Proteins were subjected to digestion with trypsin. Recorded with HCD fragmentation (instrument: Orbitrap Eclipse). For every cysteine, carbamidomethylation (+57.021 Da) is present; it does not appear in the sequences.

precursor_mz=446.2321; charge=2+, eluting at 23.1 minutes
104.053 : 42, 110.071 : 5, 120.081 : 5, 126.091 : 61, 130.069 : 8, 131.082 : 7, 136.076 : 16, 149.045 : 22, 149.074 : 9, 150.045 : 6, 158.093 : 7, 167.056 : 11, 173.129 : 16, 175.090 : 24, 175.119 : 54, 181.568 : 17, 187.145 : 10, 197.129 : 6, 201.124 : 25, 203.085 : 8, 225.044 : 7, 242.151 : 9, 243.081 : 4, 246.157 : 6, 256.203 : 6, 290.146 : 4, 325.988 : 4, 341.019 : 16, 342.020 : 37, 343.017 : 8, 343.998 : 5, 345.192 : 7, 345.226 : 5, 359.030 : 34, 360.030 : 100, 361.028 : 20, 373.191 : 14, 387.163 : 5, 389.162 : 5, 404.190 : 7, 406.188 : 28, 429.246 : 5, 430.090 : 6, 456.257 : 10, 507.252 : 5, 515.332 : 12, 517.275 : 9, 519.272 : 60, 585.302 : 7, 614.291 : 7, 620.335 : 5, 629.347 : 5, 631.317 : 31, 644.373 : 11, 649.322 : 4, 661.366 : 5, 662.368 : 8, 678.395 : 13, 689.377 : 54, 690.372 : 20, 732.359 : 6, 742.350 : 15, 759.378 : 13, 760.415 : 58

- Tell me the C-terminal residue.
  It is arginine (R).

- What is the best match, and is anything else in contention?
  MAK[+42.0106]LCAR
Confidence: 99%

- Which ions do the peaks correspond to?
  175.119 is y1, 246.157 is y2, 406.188 is y3, 519.272 is y4, 689.377 is y5, 345.192 is y5++, 760.415 is y6, 203.085 is b2, 373.191 is b3, 158.093 is y1-NH3, 389.162 is y3-NH3, 175.090 is a2, 104.053 is immonium M, 126.091 is immonium K(ac)-NH3

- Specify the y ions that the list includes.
  y1, y2, y3, y4, y5 and y6.